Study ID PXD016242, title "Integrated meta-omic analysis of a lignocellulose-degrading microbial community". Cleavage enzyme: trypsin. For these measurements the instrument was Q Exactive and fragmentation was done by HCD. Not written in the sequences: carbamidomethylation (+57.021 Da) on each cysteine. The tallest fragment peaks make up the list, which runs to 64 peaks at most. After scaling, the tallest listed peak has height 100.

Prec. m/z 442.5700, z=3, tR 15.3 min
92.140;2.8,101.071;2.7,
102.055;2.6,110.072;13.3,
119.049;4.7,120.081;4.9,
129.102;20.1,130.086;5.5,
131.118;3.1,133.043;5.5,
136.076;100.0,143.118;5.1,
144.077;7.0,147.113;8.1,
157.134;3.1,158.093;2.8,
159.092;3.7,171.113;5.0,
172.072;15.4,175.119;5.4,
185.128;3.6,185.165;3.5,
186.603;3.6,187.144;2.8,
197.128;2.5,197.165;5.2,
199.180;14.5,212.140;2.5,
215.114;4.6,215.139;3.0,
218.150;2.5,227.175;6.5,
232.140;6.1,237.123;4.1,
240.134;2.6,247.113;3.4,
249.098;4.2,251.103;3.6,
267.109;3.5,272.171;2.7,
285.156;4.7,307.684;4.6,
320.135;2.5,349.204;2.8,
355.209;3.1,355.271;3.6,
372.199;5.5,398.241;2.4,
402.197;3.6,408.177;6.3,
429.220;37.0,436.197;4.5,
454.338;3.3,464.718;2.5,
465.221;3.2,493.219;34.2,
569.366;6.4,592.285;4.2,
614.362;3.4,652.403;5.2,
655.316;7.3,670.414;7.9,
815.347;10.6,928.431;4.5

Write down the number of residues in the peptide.
Residues: 12.

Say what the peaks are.
175.12	y1 +R
232.14	y2 +G
436.20	y4 +GM(ox)
493.22	y5 +G
247.11	y5^2
355.27	b3 +KII
454.34	b4 +V
569.37	b5 +D
670.41	b6 +T
158.09	y1-17
215.11	y2-17
372.20	y4-64
429.22	y5-64
592.29	y6-64
320.14	y6-17^2
652.40	b6-18
136.08	immonium Y

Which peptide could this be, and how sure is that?
KIIVDTYGGM(ox)GR
Confidence: 0.99

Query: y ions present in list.
y1, y2, y4 and y5.

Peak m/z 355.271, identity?
m/z: 355.271 | Ion: b3 | Description: the first 3 residues (KII), charge 1+

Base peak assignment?
The signal at m/z 136.076 corresponds to immonium Y, namely the immonium ion of tyrosine.